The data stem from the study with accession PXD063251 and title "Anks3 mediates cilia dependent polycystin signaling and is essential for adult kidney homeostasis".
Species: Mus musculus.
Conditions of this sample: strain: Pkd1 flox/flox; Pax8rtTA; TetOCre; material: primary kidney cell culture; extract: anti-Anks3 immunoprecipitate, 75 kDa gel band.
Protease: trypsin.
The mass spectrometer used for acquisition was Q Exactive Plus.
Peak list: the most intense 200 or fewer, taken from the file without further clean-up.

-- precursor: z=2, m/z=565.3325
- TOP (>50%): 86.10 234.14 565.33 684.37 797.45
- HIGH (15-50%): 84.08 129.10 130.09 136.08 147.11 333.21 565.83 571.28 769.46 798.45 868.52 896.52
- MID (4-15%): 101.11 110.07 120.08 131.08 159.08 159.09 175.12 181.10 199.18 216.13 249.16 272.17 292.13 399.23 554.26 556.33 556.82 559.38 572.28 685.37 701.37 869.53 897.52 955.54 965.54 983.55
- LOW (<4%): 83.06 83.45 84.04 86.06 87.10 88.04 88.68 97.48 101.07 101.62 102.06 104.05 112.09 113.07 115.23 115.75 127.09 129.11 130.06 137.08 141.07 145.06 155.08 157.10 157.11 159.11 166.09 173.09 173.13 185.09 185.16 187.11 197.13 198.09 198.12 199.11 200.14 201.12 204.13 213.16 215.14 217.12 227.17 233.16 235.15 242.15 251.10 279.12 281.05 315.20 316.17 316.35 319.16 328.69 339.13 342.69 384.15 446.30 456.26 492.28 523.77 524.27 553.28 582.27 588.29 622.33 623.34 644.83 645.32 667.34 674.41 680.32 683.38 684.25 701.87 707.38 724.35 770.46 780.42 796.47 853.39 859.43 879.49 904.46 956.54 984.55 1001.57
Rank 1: RGIEDIIVSK [secure]
PTMs: none | Molecular formula: C49H88N14O16 | Monoisotopic mass: 1128.6503 Da | Intensity explained: 82% | Backbone bonds with an ion: 6 of 9 | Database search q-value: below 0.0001 | Protein match: Crooked neck-like protein 1 (Crnkl1, P63154) | Residues: 305-314 | Organism: Mus musculus | Precursor neutral mass: 1128.650 Da
Fragment annotation:
ion	m/z
imm. E-H2O	84.04
imm. K-NH3	84.08
imm. L/I	86.10
imm. L/I isotope	87.10
imm. D	88.04
imm. K	101.11
imm. E	102.06
imm. R-NH3	112.09
y1-H2O	129.10
a1	129.11
y1-NH3	130.09
y1	147.11
internal-VS-CO	159.11
internal-IV-CO	185.16
internal-VS	187.11
internal-II-CO	199.18
internal-IV	213.16
y2-H2O	216.13
y2-NH3	217.12
internal-II	227.17
y2	234.14
y2 isotope	235.15
y3-H2O	315.20
y3	333.21
b6 2+	342.69
b7 2+	399.23
y4	446.30
b4	456.26
b9 2+	492.28
b5-H2O	553.28
b5-NH3	554.26
precursor-H2O 2+	556.33
precursor-NH3 2+	556.82
y5	559.38
precursor 2+	565.33
precursor 2+ isotope	565.83
b5	571.28
b5 isotope	572.28
b6-NH3	667.34
y6	674.41
b6	684.37
b6 isotope	685.37
a7	769.46
a7 isotope	770.46
b7-NH3	780.42
b7	797.45
b7 isotope	798.45
a8	868.52
a8 isotope	869.53
b8-NH3	879.49
b8	896.52
b8 isotope	897.52
y9-H2O	955.54
y9-H2O isotope	956.54
b9-H2O	965.54
b9	983.55
b9 isotope	984.55